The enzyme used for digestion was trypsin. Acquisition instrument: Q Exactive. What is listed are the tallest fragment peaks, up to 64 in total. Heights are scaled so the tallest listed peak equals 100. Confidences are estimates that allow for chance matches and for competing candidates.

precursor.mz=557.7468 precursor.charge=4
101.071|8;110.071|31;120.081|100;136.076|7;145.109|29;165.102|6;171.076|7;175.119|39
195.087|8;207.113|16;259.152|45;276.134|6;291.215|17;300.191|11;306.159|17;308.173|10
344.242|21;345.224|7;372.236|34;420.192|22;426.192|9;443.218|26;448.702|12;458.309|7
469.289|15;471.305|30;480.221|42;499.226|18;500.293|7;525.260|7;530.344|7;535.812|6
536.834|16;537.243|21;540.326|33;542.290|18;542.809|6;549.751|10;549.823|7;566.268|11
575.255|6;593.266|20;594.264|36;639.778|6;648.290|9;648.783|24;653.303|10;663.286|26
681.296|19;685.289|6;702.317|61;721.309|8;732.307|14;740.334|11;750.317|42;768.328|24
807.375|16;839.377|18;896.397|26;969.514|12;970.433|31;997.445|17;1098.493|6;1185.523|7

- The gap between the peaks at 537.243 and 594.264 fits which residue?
  With a residue mass of 57.021, glycine (G) matches the gap of 57.021.

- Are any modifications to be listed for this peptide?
  Yes. Mods: an iTRAQ 4-plex tag on the N-terminus and carbamidomethylation on C15.

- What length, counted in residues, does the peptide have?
  Number of residues: 19.

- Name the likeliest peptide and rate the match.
  [iTRAQ4plex]-YGDGGSSFQSTTGHC[Carbamidomethyl]VHMR (0.99)

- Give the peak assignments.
  175.119 = y1+; 306.159 = y2+; 443.218 = y3+; 542.290 = y4+; 702.317 = y5+; 839.377 = y6+; 420.192 = y6++; 896.397 = y7+; 448.702 = y7++; 997.445 = y8+; 499.226 = y8++; 1098.493 = y9+; 549.751 = y9++; 1185.523 = y10+; 593.266 = y10++; 308.173 = b1+; 480.221 = b3+; 537.243 = b4+; 594.264 = b5+; 681.296 = b6+; 768.328 = b7+; 685.289 = b18+++; 426.192 = y3-NH3+; 525.260 = y4-NH3+; 648.290 = y11-H2O++; 648.783 = y11-NH3++; 663.286 = b6-H2O+; 750.317 = b7-H2O+; 566.268 = a5+; 653.303 = a6+; 740.334 = a7+; 195.087 = internal GH; 276.134 = internal FQ; 101.071 = imm. Q; 110.071 = imm. H; 120.081 = imm. F; 136.076 = imm. Y; 145.109 = whole tag